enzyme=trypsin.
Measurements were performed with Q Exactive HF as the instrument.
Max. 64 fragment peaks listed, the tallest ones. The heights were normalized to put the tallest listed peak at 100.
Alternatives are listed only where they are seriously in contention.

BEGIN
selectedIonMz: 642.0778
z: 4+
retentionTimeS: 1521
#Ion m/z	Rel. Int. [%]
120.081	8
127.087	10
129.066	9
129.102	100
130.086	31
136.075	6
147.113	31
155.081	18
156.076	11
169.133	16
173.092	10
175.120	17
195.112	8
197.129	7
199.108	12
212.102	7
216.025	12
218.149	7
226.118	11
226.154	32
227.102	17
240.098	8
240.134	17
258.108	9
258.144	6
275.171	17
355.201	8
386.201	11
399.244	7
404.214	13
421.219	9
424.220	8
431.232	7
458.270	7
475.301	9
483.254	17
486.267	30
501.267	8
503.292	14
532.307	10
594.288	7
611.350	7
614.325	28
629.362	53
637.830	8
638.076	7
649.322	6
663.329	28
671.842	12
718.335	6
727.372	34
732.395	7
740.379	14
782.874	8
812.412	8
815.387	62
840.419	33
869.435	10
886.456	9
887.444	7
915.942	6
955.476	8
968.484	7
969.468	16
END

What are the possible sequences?
RLSEQPEERAEKPEQEPKEGAK
Assignment confidence: secure, 99%

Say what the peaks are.
- b2-NH3++, 127.087
- internal GA, 129.066
- y1-H2O, 129.102
- y1-NH3, 130.086
- y1, 147.113
- internal PE-CO, 199.108
- y2, 218.149
- internal QP, 226.118
- internal KP, 226.154
- internal PE, 227.102
- internal EQ-H2O, 240.098
- internal EQ, 258.108
- y3-NH3, 258.144
- y3, 275.171
- internal EKP, 355.201
- y4-H2O, 386.201
- y4, 404.214
- a4, 458.270
- internal KPEQ, 483.254
- b4, 486.267
- y5, 532.307
- y6-H2O, 611.350
- b5, 614.325
- y6, 629.362
- b11++, 663.329
- b12++, 727.372
- b7, 840.419
- y8-NH3, 869.435
- y8, 886.456
- b8, 969.468

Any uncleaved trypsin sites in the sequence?
Cleavage was missed after R1, R9 and K18, for a total of 3.

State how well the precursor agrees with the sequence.
m/z (calc) = 642.0780; error = -0.4 ppm.

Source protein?
BTB domain transcription factor (CNMCM8927_002254, A0AAN5YG72, Aspergillus lentulus), residues 295 to 316 (shared; other genes: 1).